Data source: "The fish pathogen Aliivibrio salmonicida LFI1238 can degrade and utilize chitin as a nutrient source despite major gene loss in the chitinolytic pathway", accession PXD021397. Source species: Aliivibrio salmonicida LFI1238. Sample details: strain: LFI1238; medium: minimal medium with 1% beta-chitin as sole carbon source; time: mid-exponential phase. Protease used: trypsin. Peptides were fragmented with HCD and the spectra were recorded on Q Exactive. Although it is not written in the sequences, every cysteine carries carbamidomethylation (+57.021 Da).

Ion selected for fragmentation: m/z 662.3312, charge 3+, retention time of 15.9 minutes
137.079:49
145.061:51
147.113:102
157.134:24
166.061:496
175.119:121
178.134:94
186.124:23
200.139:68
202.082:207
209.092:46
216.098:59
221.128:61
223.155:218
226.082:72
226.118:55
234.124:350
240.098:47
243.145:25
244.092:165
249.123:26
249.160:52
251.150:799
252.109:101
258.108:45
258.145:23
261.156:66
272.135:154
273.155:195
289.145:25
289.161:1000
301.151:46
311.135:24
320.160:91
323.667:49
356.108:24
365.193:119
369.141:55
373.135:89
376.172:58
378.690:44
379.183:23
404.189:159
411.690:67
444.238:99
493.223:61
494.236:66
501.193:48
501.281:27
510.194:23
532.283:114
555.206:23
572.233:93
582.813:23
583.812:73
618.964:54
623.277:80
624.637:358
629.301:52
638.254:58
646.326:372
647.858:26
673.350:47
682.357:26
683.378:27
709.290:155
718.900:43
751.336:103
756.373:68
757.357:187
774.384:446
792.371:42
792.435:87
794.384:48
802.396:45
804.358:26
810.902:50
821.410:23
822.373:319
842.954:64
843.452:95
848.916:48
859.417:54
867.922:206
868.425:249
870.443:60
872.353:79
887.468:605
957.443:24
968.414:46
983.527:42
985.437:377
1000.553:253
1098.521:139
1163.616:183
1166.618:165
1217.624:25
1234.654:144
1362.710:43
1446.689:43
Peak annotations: y1+ +R at 175.119 | y2+ +N at 289.161 | y3+ +D at 404.189 | y4+ +K at 532.283 | y5+ +N at 646.326 | y5++ at 323.667 | y6+ +Q at 774.384 | y7+ +L at 887.468 | y7++ at 444.238 | y8+ +I at 1000.553 | y9+ +Y at 1163.616 | y10+ +A at 1234.654 | y11+ +Q at 1362.710 | y13++ +EE at 810.902 | y14++ +N at 867.922 | y15+++ +H at 624.637 | b2+ +IH at 251.150 | b3+ +N at 365.193 | b4+ +E at 494.236 | b5+ +E at 623.277 | b6+ +Q at 751.336 | b6++ at 376.172 | b7+ +A at 822.373 | b7++ at 411.690 | b8+ +Y at 985.437 | b8++ at 493.223 | b9+ +I at 1098.521 | b14++ at 848.916 | y2-NH3+ at 272.135 | y5-NH3+ at 629.301 | y6-H2O+ at 756.373 | y6-NH3+ at 757.357 | y6-H2O++ at 378.690 | y6-NH3++ at 379.183 | y7-NH3+ at 870.443 | y8-NH3+ at 983.527 | y10-NH3+ at 1217.624 | y11-NH3++ at 673.350 | y13-NH3++ at 802.396 | y14-NH3++ at 859.417 | b7-H2O+ at 804.358 | b8-NH3+ at 968.414 | a2+ at 223.155 | a8+ at 957.443 | internal NE-CO at 216.098 | internal NE-H2O at 226.082 | internal EQ-H2O at 240.098 | internal NK at 243.145 | internal NE at 244.092 | internal HN at 252.109 | internal EQ at 258.108 | internal NEE at 373.135 | internal NEEQ at 501.193 | internal HNEE at 510.194 | y14++ iso1 at 868.425
What it could be: {"IHNEEQAYILQNKDNR": "99%"}
PTMs: none; Formula: C84H133N27O29; Calculated monoisotopic mass: 1983.9763 Da; Matched intensity: 71%; Bonds covered: 15 of 15; From protein: Glycerol-3-phosphate dehydrogenase (glpD, B6ER11); Species: Aliivibrio salmonicida; Precursor neutral mass: 1983.972 Da